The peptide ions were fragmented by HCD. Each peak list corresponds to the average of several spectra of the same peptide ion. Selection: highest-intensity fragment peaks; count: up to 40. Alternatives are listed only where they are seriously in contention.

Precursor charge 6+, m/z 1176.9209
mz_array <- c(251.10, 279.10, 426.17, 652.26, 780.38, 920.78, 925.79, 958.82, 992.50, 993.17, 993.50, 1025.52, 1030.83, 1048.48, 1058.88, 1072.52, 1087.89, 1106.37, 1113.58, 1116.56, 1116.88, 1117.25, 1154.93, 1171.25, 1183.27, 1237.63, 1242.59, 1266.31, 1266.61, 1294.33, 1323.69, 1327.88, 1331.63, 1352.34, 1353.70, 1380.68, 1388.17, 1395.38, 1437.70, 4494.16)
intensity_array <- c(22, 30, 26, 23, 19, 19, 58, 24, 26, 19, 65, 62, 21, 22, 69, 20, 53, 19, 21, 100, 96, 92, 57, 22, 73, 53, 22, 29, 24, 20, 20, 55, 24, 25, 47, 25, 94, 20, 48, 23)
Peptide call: DYFPEPVTVSWNSGALTSGVHTFPAVLQ[+0.9840]SSGLYSLSSVVTVPSSSLGTQTYIC[+57.0215]NVNHKPSNTKVDK [doubtful] or DYFPEPVTVSWN[+0.9840]SGALTSGVHTFPAVLQSSGLYSLSSVVTVPSSSLGTQTYIC[+57.0215]NVNHKPSNTKVDK [doubtful]
The peaks do not settle the modification site.
Matched peaks under the best match: {"a2+": 251.10, "b2+": 279.10, "b3+": 426.17, "b5+": 652.26, "y25+++": 925.79, "y26+++": 958.82, "y27+++": 992.50, "y28+++": 1025.52, "b9+": 1048.48, "y31+++": 1116.56, "y31+++ M+1": 1116.88, "y33+++": 1183.27, "y34+++": 1237.63, "y36+++": 1294.33, "y38+++": 1352.34, "b26++": 1380.68, "y25++": 1388.17, "y26++": 1437.70}